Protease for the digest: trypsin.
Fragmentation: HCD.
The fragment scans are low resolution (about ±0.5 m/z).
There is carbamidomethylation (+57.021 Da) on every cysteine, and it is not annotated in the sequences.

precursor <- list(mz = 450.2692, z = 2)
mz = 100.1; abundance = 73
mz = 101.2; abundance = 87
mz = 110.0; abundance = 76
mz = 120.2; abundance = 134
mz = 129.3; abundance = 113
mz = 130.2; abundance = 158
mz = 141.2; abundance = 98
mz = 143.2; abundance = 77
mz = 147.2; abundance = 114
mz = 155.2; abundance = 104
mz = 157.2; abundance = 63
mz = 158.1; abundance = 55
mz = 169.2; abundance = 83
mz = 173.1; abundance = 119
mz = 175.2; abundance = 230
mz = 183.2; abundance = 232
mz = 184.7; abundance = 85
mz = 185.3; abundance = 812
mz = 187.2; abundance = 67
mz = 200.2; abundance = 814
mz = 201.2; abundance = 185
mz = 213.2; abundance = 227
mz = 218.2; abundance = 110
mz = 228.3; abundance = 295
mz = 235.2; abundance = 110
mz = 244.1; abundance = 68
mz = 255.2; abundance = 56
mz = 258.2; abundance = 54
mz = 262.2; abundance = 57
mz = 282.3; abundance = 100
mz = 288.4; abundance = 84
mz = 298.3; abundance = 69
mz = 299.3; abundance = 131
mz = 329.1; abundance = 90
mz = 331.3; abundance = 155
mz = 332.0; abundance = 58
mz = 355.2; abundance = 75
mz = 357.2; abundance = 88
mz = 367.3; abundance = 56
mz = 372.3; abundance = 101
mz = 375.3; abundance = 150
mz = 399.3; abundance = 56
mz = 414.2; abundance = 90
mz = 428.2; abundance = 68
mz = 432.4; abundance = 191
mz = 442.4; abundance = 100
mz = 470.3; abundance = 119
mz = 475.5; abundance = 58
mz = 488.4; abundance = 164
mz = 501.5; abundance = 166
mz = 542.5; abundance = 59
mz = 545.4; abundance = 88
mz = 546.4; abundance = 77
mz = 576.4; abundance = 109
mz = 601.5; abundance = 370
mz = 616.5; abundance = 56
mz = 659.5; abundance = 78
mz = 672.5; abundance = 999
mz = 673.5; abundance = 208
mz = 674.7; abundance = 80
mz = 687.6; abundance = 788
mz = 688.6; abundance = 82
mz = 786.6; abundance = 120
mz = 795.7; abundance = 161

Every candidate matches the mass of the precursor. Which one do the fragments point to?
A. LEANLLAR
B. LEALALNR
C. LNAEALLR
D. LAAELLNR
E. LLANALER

It is C, LNAEALLR. Matched fragment ions of the b and y series: 4 for A, 3 for B, 8 for C, 4 for D and 5 for E.

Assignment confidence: strong, 90%
Marked peaks:
157.2 → y1-H2O+
175.2 → y1+
200.2 → a2+
228.3 → b2+
282.3 → b3-NH3+
288.4 → y2+
299.3 → b3+
428.2 → b4+
601.5 → y5+
672.5 → y6+
673.5 → y6+ M+1
786.6 → y7+